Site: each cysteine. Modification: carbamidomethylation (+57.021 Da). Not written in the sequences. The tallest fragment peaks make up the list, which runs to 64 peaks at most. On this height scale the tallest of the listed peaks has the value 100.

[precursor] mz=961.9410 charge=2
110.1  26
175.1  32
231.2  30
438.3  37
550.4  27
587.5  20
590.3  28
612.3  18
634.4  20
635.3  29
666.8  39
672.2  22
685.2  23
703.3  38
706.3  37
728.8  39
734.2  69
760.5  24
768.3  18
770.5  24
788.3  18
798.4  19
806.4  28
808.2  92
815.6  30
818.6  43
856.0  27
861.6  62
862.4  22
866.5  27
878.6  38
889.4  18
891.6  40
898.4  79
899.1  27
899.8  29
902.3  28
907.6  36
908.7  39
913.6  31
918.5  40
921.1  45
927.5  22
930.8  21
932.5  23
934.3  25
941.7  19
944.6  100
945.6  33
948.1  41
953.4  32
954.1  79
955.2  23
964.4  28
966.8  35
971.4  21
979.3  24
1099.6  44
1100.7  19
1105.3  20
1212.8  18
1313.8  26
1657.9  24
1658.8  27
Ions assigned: 175.1: y1; 1657.9: y15; 438.3: b4; 634.4: y11-H2O++; 806.4: y7-NH3 or b8-NH3; 953.4: parent-H2O++; 110.1: imm H; 1658.8: y15 M+1
Call: KHGDAEQGNYFQSAQSR
Posterior probability: 90%
Calculated mass: 1921.8667 Da; Bonds covered: 3 of 16; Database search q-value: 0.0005; Source protein: Corepressor complex CRC230 (CRC230, S8EVD3); Residues: 498-514; Organism: Toxoplasma gondii; Observed mass: 1921.867 Da

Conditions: The sample originates from Toxoplasma gondii. Protein cleavage by trypsin. Instrument | Orbitrap Eclipse. The fragment scans are low resolution (about ±0.5 m/z).